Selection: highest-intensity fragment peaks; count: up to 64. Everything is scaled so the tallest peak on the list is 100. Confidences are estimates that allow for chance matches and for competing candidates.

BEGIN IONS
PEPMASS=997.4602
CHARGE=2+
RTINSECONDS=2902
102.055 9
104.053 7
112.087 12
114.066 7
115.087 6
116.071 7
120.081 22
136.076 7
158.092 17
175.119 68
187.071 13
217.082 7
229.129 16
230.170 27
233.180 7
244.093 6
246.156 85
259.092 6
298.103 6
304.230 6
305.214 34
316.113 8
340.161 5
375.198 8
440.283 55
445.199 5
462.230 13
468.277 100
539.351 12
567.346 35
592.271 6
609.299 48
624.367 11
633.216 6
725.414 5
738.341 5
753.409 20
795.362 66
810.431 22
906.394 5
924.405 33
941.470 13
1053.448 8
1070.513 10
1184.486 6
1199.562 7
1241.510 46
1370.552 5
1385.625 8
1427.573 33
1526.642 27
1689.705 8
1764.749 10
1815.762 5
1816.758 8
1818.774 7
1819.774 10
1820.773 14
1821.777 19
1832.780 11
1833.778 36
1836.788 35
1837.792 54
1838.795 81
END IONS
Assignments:
468.277  b1+
246.156  y2+
175.119  y1+
795.362  y7+
440.283  a1+
609.299  y5+
1241.510  y11+
567.346  b2+
305.214  tag ion
924.405  y8+
1427.573  y13+
1526.642  y14+
120.081  immonium F
810.431  b5+
753.409  b4+
158.092  y1-NH3+
229.129  y2-NH3+
941.470  b6+
462.230  y4+
187.071  internal GE
112.087  immonium R-NH3
539.351  a2+
624.367  b3+
1070.513  b7+
102.055  immonium E
1053.448  y9+
375.198  y3+
316.113  internal EEG
1385.625  b10+
217.082  internal SE
136.076  immonium Y
1199.562  b8+
104.053  immonium M
244.093  internal GEG
592.271  y5-NH3+
298.103  internal EEG-H2O
1184.486  y10+
259.092  internal EE
1370.552  y12+
445.199  y4-NH3+
738.341  y6+
906.394  y8-H2O+
725.414  a4+
First choice: (+304.21)-YVGEGMEEGEFSEAR
Reliability: confident, 99%
Chemical formula: C79[13C]7H129N19[15N]2O31S
Calculated mass: 1992.9060 Da
Mass error: -0.1 ppm
Cleavage: one end was not made by the enzyme
Order not shown by the fragments: none

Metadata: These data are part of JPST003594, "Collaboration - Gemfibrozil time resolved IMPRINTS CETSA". Biological source: Homo sapiens. The sample: strain: PC3; fraction: 17. The protease used was trypsin. Fragment spectra were generated by HCD and measured on Q Exactive.